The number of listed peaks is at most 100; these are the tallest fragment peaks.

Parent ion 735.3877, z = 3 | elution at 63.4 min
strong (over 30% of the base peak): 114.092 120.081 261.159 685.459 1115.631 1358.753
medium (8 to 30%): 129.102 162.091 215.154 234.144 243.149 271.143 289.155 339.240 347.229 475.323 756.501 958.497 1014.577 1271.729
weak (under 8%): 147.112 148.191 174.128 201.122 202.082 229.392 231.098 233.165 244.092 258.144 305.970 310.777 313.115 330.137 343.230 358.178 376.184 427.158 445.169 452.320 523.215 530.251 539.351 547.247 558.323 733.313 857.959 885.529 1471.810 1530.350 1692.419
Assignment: [Acetyl]-VFSNGADLSGVTEEAPLKLSK (moderate, 80%) / something else (very weak, 20%)
What each peak is: a1 114.092; imm(F) 120.081; y1-H2O 129.102; y1 147.112; LS internal 201.122; SN internal 202.082; TE internal 231.098; y2 234.144; GAD internal 244.092; LSG internal 258.144; a2 261.159; b2-H2O 271.143; b2 289.155; PLK internal 339.240; y6^2 343.230; y3 347.229; b3-H2O 358.178; b3 376.184; PLKL internal 452.320; y4 475.323; PLKLS internal 539.351; b5 547.247; y10^2 558.323; y6 685.459; b7 733.313; y7 756.501; y17^2 857.959; y8 885.529; y19^2 958.497; y9 1014.577; y10 1115.631; y12 1271.729; y13 1358.753; y14 1471.810

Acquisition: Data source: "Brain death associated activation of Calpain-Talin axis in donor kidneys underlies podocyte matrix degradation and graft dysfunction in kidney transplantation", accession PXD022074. Organism(s): Homo sapiens. Sample details: run type: fraction series; material: kidney cortex biopsy, pooled; fraction: gel slice 12. The sample was digested using trypsin. Instrument used: Q Exactive HF.